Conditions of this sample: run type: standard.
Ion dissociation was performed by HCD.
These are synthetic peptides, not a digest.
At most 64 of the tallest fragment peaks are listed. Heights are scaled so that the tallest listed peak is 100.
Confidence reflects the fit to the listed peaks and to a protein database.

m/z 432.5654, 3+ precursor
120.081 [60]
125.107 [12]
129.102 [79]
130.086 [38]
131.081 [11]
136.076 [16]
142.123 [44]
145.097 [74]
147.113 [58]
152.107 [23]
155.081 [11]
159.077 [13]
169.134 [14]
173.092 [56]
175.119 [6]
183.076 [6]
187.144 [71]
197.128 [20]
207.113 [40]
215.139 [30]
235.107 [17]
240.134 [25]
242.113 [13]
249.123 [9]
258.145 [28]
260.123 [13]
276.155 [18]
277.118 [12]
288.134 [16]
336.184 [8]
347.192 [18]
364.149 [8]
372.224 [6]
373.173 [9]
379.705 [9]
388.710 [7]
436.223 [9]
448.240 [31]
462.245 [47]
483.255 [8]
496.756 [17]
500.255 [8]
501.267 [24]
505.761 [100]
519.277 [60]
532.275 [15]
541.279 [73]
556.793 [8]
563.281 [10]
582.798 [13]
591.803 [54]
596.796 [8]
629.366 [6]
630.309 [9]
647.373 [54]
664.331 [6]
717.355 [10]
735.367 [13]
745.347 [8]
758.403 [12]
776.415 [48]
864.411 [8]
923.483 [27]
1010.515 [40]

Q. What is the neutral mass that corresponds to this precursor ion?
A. 1294.674 Da, where the mass equals 3 times (m/z − 1.00728).

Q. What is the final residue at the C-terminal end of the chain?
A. Lysine, symbol K.

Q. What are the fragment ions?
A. y1 147.113, y2 276.155, y3 347.192, y4 448.240, y5 519.277, y6 647.373, y7 776.415, y7^2 388.710, y8 923.483, y8^2 462.245, y9 1010.515, y9^2 505.761, y10^2 541.279, y11^2 591.803, b2 215.139, y1-H2O 129.102, y1-NH3 130.086, y2-H2O 258.145, y5-H2O 501.267, y6-H2O 629.366, y7-H2O 758.403, y7-H2O^2 379.705, y9-H2O^2 496.756, y10-H2O^2 532.275, y11-H2O^2 582.798, b2-H2O 197.128, a2 187.144, int AS-CO 131.081, int TA-CO 145.097, int TA-H2O 155.081, int AS 159.077, int TA 173.092, int SF-CO 207.113, int SF 235.107, int TAS-H2O 242.113, int FE-CO 249.123, int TAS 260.123, int FE 277.118, int SFE 364.149, int KATA 372.224, int ATAE 373.173, imm F 120.081

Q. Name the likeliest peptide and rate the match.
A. LTASFEKATAEK
Confidence in the match: 99%
Alternatives: none

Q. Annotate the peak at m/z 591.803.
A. m/z 591.803, ion y11^2, the last 11 residues (TASFEKATAEK), charge 2+.

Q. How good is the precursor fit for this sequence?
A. The expected m/z is 432.5662, making the error -1.9 ppm.